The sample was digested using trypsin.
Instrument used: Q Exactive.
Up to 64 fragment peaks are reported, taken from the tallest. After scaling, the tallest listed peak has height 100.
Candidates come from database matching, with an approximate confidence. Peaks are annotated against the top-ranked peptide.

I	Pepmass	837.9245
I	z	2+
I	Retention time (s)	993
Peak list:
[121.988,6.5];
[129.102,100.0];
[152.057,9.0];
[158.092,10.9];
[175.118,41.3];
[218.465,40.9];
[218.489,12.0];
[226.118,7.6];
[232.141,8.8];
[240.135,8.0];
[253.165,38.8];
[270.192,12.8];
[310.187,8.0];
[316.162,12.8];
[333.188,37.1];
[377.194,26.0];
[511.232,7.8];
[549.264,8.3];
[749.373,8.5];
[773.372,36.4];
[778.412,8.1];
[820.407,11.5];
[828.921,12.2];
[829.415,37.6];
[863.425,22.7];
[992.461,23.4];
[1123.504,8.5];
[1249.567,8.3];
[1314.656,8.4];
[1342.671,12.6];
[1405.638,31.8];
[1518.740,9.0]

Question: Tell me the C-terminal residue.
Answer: Arginine, symbol R.

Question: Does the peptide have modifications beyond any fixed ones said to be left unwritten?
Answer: No, none to report.

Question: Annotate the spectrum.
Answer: {"175.118": "y1", "232.141": "y2", "333.188": "y3", "549.264": "y5", "749.373": "y7", "863.425": "y8", "992.461": "y9", "1249.567": "y11", "1405.638": "y13", "270.192": "b2", "1342.671": "b12", "158.092": "y1-NH3", "316.162": "y3-NH3", "253.165": "b2-NH3", "310.187": "b3-NH3", "1314.656": "a12", "828.921": "precursor-H2O++", "829.415": "precursor-NH3++"}

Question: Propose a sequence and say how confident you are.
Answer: IRGVQEENSLSETGR (confidence 0.99)

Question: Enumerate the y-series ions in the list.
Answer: y1, y2, y3, y5, y7, y8, y9, y11 and y13.

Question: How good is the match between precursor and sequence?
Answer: The theoretical value, m/z 837.9239, yields a relative error of +0.7 ppm.